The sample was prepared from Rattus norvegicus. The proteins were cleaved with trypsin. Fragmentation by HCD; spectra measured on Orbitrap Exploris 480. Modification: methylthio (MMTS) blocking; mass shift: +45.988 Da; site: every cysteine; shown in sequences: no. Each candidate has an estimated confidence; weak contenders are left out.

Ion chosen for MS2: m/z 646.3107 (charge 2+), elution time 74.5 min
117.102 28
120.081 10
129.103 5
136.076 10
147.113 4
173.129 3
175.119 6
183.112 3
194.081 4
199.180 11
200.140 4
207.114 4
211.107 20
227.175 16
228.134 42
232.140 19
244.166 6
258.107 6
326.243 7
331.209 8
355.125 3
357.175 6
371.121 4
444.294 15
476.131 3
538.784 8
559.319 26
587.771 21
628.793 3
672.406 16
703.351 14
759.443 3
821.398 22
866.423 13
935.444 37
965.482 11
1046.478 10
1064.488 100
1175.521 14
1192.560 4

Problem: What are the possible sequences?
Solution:
#1 VQENCIDLVGR (99%)

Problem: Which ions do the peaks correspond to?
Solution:
y9+ 1064.488
b2+ 228.134
y8+ 935.444
y5+ 559.319
y7+ 821.398
y10-H2O++ 587.771
b2-NH3+ 211.107
y2+ 232.140
y6+ 672.406
y4+ 444.294
y10-NH3+ 1175.521
y9-H2O+ 1046.478
y3+ 331.209
b3+ 357.175
y1+ 175.119
internal QE 258.107
a2+ 200.140

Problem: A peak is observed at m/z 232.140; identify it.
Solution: m/z 232.140 = y2+; the last 2 residues (GR), charge 1+.

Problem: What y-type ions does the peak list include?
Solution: y1, y2, y3, y4, y5, y6, y7, y8 and y9.